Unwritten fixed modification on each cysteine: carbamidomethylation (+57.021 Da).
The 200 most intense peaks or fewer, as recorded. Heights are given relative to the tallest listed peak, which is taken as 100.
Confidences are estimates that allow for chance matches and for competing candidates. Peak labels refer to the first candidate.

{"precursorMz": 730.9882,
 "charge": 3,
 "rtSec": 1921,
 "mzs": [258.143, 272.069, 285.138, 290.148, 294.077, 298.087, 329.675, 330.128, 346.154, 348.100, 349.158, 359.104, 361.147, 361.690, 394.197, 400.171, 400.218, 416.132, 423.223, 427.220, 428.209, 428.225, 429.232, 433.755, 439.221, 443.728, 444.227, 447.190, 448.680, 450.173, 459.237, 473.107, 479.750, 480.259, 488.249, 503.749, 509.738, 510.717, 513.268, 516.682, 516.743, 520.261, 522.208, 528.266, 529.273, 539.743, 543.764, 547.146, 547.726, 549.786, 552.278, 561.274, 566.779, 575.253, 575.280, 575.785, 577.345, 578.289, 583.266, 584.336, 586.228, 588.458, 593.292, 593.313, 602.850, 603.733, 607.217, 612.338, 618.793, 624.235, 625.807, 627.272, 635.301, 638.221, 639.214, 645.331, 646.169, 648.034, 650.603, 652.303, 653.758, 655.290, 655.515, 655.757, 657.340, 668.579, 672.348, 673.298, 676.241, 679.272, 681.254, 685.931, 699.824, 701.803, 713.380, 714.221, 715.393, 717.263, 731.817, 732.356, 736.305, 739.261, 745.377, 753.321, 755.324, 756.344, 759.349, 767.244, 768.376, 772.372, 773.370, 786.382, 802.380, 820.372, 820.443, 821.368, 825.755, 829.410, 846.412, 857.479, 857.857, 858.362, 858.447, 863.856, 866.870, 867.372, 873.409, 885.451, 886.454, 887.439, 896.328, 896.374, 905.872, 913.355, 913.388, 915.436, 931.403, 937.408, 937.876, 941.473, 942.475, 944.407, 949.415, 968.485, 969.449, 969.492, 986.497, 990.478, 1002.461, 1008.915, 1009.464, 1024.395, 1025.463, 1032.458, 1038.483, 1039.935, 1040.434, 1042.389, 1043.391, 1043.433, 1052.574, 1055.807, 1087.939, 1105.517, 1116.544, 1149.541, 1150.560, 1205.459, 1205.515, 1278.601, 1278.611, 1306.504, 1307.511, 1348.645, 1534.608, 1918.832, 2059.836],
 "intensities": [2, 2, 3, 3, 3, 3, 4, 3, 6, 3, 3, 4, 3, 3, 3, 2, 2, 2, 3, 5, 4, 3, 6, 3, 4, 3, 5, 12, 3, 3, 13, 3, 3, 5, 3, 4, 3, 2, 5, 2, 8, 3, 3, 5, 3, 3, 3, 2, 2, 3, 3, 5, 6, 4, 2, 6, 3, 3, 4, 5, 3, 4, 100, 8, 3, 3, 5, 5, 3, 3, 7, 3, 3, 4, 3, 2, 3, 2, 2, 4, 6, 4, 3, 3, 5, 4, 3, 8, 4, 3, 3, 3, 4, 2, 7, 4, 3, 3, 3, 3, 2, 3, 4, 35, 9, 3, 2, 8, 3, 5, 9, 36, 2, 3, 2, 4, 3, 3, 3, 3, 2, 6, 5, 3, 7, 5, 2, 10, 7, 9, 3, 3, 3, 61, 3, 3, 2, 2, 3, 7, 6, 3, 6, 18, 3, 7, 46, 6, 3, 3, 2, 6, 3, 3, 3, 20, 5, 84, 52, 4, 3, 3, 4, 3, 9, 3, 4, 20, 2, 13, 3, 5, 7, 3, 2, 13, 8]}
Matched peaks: y3 +YEK at 439.22 | y5 +PG at 593.29 | y6 +C at 753.32 | y7 +C at 913.36 | y8 +E at 1042.39 | y9 +Y at 1205.46 | y10 +T at 1306.50 | y10^2 at 653.76 | y12 +EV at 1534.61 | y14^2 +PT at 866.87 | b4 at 459.24 | b6 +PT at 657.34 | b7 +E at 786.38 | b8 +V at 885.45 | b9 +T at 986.50 | b10^2 +Y at 575.28 | b11 +E at 1278.60 | y2-H2O at 258.14 | y6-NH3 at 736.31 | y7-NH3 at 896.33 | y8-H2O at 1024.40 | y14-H2O^2 at 857.86 | y17-H2O at 2059.84 | b7-H2O at 768.38 | b9-H2O at 968.49 | internal CGK at 346.15 | internal PTEV at 427.22 | internal PGYE at 447.19 | internal PTEVT at 528.27 | internal PTEV iso1 at 428.23 | internal PTEVT iso1 at 529.27 | y14^2 iso1 at 867.37 | b8 iso1 at 886.45 | b9-H2O iso1 at 969.49 | y8 iso1 at 1043.39 | y10 iso1 at 1307.51
ID: ICGKPTEVTYECCPGYEK
How sure: confident
Chemical formula: C93H143N23O32S3 | Bond coverage: 10 of 17 | Observed mass: 2189.943 Da | Order not fixed by the main ion series: I1-K4, P5-T6, P14-G15, Y16-K18

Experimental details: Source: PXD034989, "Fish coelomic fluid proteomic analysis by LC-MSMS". The peptides result from digestion with trypsin. The experiment used timsTOF Pro as its mass spectrometer.